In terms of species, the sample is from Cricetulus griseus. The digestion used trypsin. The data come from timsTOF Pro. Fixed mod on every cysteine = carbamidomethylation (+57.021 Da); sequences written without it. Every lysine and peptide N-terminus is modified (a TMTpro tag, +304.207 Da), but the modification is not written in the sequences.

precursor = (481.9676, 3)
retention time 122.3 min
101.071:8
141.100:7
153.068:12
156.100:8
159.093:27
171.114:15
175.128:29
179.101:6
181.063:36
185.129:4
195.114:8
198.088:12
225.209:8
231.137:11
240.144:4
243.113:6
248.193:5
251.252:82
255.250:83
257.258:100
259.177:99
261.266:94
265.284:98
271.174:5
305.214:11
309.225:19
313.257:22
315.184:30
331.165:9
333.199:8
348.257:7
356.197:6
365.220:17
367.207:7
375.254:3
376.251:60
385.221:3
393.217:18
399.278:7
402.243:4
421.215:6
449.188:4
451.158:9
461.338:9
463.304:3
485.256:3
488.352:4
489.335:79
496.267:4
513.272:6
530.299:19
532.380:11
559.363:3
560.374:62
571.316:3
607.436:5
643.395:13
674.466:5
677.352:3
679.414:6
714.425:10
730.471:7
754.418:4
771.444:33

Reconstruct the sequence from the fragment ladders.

A neutral mass of 1442.881 Da follows from the precursor at m/z 481.9676 with charge 3+.

y series, C-terminal residue first, counted from water plus a proton (19.018):
y? 402.243: +383.225 = a gap of unknown composition
y? 530.299: +128.056 = Q
y? 643.395: +113.096 = L/I
y? 714.425: +71.030 = A
y? 771.444: +57.019 = G
Gap between the last y ion and the whole peptide (MH+): 672.44 = a gap of unknown composition

b-ion ladder, read starting at the N-terminus, from a single proton (1.007):
b1 376.251: +375.244 = A with the terminal +304.21
b2 489.335: +113.084 = L/I
b3 560.374: +71.039 = A
b5 730.471: +170.097 = perhaps A + V, or G + L/I (order unknown)

Between the cleavages of b 560.374 and y 771.444, by the precursor mass: 113.08 = L/I

Sequence with mass gaps: ALALGALQ[383.225 Da]. Mass does not tell L from I, so L stands for either.

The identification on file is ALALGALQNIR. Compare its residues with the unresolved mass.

383.225 = NIR (calculated 383.228)
The whole peptide comes to 1442.889 Da, against 1442.881 measured.

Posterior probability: 99%
Matched peaks: 402.243 -> y3 +NIR, 530.299 -> y4 +Q, 643.395 -> y5 +L, 714.425 -> y6 +A, 771.444 -> y7 +G, 376.251 -> b1 +A, 489.335 -> b2 +L, 560.374 -> b3 +A, 730.471 -> b5 +LG, 271.174 -> y2-NH3, 385.221 -> y3-NH3, 513.272 -> y4-NH3, 754.418 -> y7-NH3, 348.257 -> a1, 461.338 -> a2, 532.380 -> a3, 101.071 -> Q immonium, 305.214 -> cleaved tag